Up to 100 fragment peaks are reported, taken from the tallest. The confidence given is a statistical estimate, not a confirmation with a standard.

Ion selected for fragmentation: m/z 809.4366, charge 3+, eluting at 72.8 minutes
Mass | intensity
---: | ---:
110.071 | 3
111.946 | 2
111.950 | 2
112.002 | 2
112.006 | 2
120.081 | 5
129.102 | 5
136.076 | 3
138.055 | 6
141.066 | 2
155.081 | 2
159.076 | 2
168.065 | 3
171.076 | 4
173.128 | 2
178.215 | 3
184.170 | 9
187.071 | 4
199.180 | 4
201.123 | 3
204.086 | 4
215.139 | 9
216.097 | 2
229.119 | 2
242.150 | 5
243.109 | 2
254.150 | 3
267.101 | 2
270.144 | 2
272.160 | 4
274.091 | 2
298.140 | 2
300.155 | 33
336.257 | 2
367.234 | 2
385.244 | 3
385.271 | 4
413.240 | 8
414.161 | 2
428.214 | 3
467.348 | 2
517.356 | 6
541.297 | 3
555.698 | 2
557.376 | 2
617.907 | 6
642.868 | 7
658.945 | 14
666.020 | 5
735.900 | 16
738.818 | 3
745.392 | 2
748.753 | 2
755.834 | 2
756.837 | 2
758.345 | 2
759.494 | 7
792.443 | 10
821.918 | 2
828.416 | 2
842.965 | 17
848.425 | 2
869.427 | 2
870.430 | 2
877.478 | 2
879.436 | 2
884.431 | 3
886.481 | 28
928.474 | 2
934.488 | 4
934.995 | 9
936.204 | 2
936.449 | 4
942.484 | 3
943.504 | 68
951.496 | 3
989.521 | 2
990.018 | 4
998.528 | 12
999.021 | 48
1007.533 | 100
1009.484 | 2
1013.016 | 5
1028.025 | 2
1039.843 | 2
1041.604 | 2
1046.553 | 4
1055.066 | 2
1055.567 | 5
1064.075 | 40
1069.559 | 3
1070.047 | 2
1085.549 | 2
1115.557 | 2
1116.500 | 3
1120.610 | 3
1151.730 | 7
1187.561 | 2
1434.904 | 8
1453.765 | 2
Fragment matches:
y5: 557.376
y11^2+: 642.868
y13^2+: 735.900
y14^2+: 792.443
y15^2+: 842.965
y16^2+: 886.481
y17^2+: 943.504
y18^2+: 1007.533
y19^2+: 1064.075
y20^2+: 1120.610
b2: 187.071
b3: 300.155
b4: 413.240
b5: 541.297
y13-NH3: 1453.765
y16-H2O^2+: 877.478
y17-H2O^2+: 934.488
y17-NH3^2+: 934.995
y18-H2O^2+: 998.528
y18-NH3^2+: 999.021
y19-H2O^2+: 1055.066
y19-NH3^2+: 1055.567
a2: 159.076
a3: 272.160
a4: 385.244
int(DI-CO): 201.123
int(TL): 215.139
int(DI): 229.119
int(IQ): 242.150
int(QN): 243.109
Possible sequences:
1. ADIIQNSTLGEAEIERERGVIL, probability 90%
Modifications: none
Formula: C103H176N30O37
Mass error: +2.8 ppm
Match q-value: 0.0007
Observed mass: 2425.288 Da
Residues the ladder does not order: A1-D2, G10-E11, A12-E17, R18-L22

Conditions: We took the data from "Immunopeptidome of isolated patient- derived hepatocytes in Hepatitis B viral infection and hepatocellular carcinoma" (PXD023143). The analysed material came from Homo sapiens. Recorded for this sample: extract: HLA-I bound peptides (immunoprecipitation). The samples were not digested with a protease. Instrument: Orbitrap Fusion Lumos, HCD.